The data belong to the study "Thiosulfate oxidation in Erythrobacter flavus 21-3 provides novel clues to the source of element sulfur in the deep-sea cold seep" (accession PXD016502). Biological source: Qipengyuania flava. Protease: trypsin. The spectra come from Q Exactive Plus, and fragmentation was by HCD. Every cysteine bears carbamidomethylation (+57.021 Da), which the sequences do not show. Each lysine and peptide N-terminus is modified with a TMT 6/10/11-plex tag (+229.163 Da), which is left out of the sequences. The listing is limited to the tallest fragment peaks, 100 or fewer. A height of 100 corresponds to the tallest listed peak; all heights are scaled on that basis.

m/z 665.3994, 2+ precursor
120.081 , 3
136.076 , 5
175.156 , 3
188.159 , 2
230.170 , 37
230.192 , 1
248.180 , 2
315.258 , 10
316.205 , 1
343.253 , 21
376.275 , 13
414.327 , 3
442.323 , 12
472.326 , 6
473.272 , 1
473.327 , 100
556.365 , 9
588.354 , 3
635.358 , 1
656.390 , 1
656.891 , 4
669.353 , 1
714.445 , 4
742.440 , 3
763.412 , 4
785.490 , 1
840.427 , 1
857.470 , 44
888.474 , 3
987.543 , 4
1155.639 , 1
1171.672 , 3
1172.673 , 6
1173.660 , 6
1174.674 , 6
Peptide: LVNWDPK
Estimated confidence: secure
Could also be: none
Modified residues: only the fixed ones
Calculated monoisotopic mass: 1328.7858 Da
Error: -1.2 ppm
Backbone bonds with an ion: 6 of 6
Protein match: Valine--tRNA ligase (valS, A0A5P6NAD4)
Location: 174-180
Explained peaks: 376.275 (y1+), 473.327 (y2+), 588.354 (y3+), 888.474 (y5+), 987.543 (y6+), 343.253 (b1+), 442.323 (b2+), 556.365 (b3+), 742.440 (b4+), 857.470 (b5+), 315.258 (a1+), 414.327 (a2+), 714.445 (a4+), 656.390 (prec-H2O++), 656.891 (prec-NH3++), 230.170 (cleaved tag)